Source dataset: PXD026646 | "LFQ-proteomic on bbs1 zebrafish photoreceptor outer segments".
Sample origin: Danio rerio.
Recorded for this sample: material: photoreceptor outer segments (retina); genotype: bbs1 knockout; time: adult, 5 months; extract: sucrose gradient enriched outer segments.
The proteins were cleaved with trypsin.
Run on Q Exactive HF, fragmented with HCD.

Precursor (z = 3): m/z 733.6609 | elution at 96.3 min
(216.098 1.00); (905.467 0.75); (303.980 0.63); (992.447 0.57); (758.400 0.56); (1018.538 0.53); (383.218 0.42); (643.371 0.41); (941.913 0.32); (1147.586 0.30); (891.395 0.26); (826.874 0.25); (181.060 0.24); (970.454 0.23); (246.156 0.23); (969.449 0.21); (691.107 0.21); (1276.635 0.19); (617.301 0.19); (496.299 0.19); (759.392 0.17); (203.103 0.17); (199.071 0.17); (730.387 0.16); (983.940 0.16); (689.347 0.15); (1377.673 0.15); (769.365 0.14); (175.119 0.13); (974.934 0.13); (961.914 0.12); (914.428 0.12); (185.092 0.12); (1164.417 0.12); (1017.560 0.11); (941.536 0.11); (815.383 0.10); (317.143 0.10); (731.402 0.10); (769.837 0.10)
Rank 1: SQTTEDC(+57.02)TEELFDFLHAR
Probability: 0.99
Close rivals: none
Precursor error: +1.0 ppm
Matched intensity: 71%
Bonds covered: 16 of 17
Protein match: Cytochrome b-c1 complex subunit 6 (uqcrh, Q3B750)
Location: 60-77
Species: Danio rerio
Measured neutral mass: 2197.961 Da
Assignments:
(216.098 1.00) <b2>; (905.467 0.75) <y7>; (303.980 0.63) <n/a>; (992.447 0.57) <y16++>; (758.400 0.56) <y6>; (1018.538 0.53) <y8>; (383.218 0.42) <y3>; (643.371 0.41) <y5>; (941.913 0.32) <y15++>; (1147.586 0.30) <y9>; (891.395 0.26) <y14++>; (826.874 0.25) <y13++>; (181.060 0.24) <n/a>; (970.454 0.23) <n/a>; (246.156 0.23) <y2>; (969.449 0.21) <n/a>; (691.107 0.21) <n/a>; (1276.635 0.19) <y10>; (617.301 0.19) <n/a>; (496.299 0.19) <y4>; (759.392 0.17) <n/a>; (203.103 0.17) <int. TT>; (199.071 0.17) <b2-NH3>; (730.387 0.16) <n/a>; (983.940 0.16) <y16-NH3++>; (689.347 0.15) <y11++>; (1377.673 0.15) <y11>; (769.365 0.14) <y12++>; (175.119 0.13) <y1>; (974.934 0.13) <n/a>; (961.914 0.12) <n/a>; (914.428 0.12) <n/a>; (185.092 0.12) <int. TT-H2O>; (1164.417 0.12) <b10-NH3>; (1017.560 0.11) <n/a>; (941.536 0.11) <n/a>; (815.383 0.10) <n/a>; (317.143 0.10) <b3>; (731.402 0.10) <n/a>; (769.837 0.10) <n/a>